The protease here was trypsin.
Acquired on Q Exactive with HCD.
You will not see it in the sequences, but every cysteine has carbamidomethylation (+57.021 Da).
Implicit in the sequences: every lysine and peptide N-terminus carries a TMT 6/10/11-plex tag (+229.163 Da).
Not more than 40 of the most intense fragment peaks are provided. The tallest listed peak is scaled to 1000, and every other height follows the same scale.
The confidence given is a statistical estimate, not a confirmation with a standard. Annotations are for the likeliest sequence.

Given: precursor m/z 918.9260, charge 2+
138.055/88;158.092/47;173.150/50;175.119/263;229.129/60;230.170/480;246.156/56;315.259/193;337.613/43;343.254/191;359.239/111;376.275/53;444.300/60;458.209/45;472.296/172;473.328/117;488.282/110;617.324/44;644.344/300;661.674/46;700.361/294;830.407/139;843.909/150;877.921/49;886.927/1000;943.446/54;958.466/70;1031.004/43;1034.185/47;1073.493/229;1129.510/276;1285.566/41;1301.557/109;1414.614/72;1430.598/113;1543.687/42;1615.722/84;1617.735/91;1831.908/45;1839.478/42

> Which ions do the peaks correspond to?
y1 +R = 175.12, y2 +A = 246.16, y3 +I = 359.24, y4 +E = 488.28, y5 +E = 617.32, b1 +I = 343.25, b2 +E = 472.30, b4 +GD = 644.34, b6 +GE = 830.41, b7 +Q = 958.47, b8 +D = 1073.49, y1-NH3 = 158.09, y2-NH3 = 229.13, y6-CH4SO = 700.36, y8-CH4SO = 943.45, y10-CH4SO = 1129.51, y12-CH4SO = 1301.56, y13-CH4SO = 1430.60, b10-CH4SO = 1285.57, b11-CH4SO = 1414.61, a1 = 315.26, a2 = 444.30, precursor-CH4SO(2+) = 886.93, whole tag = 230.17

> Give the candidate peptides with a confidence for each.
IEGDGEQDM[Oxidation]EEIAR
P(correct): 0.99

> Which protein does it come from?
Caldesmon 1 (Cald1, E9QA15), residues 238 to 251.